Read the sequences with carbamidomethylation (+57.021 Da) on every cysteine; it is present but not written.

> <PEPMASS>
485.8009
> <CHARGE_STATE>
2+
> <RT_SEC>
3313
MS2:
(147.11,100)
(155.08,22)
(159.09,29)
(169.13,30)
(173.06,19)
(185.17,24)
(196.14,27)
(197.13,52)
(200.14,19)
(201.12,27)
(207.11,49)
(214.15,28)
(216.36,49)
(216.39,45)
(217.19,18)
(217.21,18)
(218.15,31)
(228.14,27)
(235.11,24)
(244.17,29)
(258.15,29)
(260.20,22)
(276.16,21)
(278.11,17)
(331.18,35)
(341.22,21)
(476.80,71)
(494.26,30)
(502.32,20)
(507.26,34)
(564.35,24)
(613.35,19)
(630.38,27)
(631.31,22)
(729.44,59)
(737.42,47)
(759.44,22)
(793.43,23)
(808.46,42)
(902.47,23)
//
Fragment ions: y1 147.11, a2 214.15, y2-H2O 258.15, y2 276.16, b3 341.22, precursor-H2O^2+ 476.80, y4 502.32, b5-H2O 564.35, y5-NH3 613.35, y5 630.38, y6 729.44
Interpretation: QIVQLIEK
Estimated confidence: 99%
Elemental formula: C44H79N11O13
Matched intensity: 33%
Bonds covered: 5 of 7
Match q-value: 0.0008
Measured neutral mass: 969.587 Da
Order not fixed by the main ion series: Q1-I2

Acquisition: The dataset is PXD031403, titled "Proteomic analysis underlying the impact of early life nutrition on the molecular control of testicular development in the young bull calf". Sample source (organism): Bos taurus. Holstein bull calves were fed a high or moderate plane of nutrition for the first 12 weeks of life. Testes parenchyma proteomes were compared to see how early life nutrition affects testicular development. The sample: material: testes parenchyma. Proteins were digested with trypsin. Spectra from Q Exactive, fragmentation method HCD.